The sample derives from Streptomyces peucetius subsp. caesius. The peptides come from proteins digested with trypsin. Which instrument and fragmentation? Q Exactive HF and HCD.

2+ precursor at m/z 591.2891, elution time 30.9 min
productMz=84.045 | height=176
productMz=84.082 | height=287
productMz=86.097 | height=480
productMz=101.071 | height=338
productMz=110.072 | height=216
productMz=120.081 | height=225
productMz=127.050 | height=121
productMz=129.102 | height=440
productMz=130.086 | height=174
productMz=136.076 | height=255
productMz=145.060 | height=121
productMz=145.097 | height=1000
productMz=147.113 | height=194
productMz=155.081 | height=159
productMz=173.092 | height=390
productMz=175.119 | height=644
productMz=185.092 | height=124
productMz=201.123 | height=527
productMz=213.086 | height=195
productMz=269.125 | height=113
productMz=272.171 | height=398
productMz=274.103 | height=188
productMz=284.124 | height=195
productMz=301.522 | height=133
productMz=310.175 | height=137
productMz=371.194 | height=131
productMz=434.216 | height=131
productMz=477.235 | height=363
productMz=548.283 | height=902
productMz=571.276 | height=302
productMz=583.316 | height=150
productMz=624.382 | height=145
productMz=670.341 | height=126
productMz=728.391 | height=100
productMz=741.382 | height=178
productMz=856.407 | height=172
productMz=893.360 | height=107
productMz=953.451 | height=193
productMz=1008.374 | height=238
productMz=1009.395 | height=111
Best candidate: DLPDAVHQMR
Confidence: 0.99
Modifications: none
Monoisotopic mass: 1180.5659 Da
Matched intensity: 39%
Bond coverage: 7 of 9
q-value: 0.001
Ion assignments: 84.05 = Q-NH3 immonium, 86.10 = L/I immonium, 101.07 = Q immonium, 110.07 = H immonium, 175.12 = y1, 201.12 = a2, 284.12 = PDA internal, 371.19 = y6++, 434.22 = y3, 477.24 = y8++, 571.28 = y4, 670.34 = y5, 741.38 = y6, 856.41 = y7, 953.45 = y8